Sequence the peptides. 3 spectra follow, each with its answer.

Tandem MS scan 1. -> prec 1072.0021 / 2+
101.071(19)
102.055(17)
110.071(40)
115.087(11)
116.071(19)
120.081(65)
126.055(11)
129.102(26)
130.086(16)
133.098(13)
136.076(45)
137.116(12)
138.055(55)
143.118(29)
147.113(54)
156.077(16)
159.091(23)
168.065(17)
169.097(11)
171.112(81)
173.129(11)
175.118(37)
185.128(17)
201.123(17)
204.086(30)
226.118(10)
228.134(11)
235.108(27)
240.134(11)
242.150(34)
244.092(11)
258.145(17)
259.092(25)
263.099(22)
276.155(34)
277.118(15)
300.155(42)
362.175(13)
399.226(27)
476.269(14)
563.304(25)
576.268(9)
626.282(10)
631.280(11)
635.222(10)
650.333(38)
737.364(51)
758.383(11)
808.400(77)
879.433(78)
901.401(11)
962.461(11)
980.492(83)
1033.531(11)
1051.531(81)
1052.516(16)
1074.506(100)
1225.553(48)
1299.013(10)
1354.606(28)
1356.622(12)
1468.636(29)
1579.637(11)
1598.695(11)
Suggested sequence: (+43.01)-VALDFENEMATAASSSSLEK
Estimated probability: 99%
Calculated mass: 2141.9787 Da; Observed mass: 2141.990 Da
Peak annotations: 147.11 y(1), 276.16 y(2), 476.27 y(4), 563.30 y(5), 650.33 y(6), 737.36 y(7), 808.40 y(8), 879.43 y(9), 980.49 y(10), 1051.53 y(11), 129.10 y(1)-H2O, 130.09 y(1)-NH3, 258.15 y(2)-H2O, 962.46 y(10)-H2O, 115.09 a(1), 300.16 int. ALD, 102.06 imm E, 120.08 imm F

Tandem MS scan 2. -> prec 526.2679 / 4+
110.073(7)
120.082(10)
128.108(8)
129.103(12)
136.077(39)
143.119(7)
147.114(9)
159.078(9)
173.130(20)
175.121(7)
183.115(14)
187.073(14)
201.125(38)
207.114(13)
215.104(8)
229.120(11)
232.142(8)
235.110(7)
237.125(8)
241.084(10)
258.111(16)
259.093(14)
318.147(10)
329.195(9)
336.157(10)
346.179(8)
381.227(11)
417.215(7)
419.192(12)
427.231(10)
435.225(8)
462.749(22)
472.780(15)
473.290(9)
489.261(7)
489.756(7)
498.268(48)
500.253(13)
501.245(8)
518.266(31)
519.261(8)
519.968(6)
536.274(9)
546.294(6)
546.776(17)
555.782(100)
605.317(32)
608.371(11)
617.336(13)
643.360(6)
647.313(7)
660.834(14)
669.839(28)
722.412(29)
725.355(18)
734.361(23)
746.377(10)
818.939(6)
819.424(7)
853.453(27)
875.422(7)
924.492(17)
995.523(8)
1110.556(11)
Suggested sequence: VTYATVEEVDAAMNARPHK
Estimated probability: 99%
Calculated mass: 2101.0262 Da; Observed mass: 2101.042 Da
Peak annotations: 147.11 y(1), 381.23 y(3), 608.37 y(5), 722.41 y(6), 853.45 y(7), 427.23 y(7)²⁺, 924.49 y(8), 462.75 y(8)²⁺, 995.52 y(9), 498.27 y(9)²⁺, 1110.56 y(10), 555.78 y(10)²⁺, 605.32 y(11)²⁺, 669.84 y(12)²⁺, 734.36 y(13)²⁺, 201.13 b(2), 435.23 b(4), 536.27 b(5), 129.10 y(1)-H2O, 489.76 y(9)-NH3²⁺, 546.78 y(10)-H2O²⁺, 660.83 y(12)-H2O²⁺, 725.36 y(13)-H2O²⁺, 183.12 b(2)-H2O, 346.18 b(3)-H2O, 417.22 b(4)-H2O, 518.27 b(5)-H2O, 617.34 b(6)-H2O, 746.38 b(7)-H2O, 875.42 b(8)-H2O, 173.13 a(2), 159.08 int. DA-CO, 187.07 int. DA, 207.11 int. YA-CO, 215.10 int. VD, 229.12 int. VE, 235.11 int. YA, 241.08 int. EE-H2O, 258.11 int. DAA, 259.09 int. EE, 318.15 int. TYA-H2O, 336.16 int. TYA, 110.07 imm H, 136.08 imm Y

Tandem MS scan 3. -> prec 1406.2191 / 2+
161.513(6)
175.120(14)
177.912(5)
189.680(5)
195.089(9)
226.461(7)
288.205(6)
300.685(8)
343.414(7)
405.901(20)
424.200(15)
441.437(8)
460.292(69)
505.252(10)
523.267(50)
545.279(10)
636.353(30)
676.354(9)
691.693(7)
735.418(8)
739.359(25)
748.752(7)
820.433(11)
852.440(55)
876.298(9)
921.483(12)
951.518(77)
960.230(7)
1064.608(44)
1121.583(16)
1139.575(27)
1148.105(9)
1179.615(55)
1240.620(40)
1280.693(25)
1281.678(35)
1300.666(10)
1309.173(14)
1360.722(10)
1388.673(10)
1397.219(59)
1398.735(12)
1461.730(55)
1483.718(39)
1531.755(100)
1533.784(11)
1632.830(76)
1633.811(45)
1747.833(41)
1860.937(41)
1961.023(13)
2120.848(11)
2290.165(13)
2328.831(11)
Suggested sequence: HTGAVLC(+57.02)LVLDTPGHTAFTGSTDATIR
Estimated probability: 90%
Calculated mass: 2810.4021 Da; Protein's organism: Homo sapiens; Observed mass: 2810.424 Da
Peak annotations: 175.12 y(1), 288.21 y(2), 460.29 y(4), 676.35 y(6), 820.43 y(8), 921.48 y(9), 1139.58 y(11), 1240.62 y(12), 1531.76 y(15), 1632.83 y(16), 1747.83 y(17), 1860.94 y(18), 739.36 b(7), 852.44 b(8), 951.52 b(9), 1064.61 b(10), 1179.62 b(11), 1280.69 b(12), 1121.58 y(11)-H2O, 1397.22 precursor-H2O²⁺, 195.09 int. GH

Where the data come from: The sample material stems from Homo sapiens. The peptide ions were fragmented by HCD.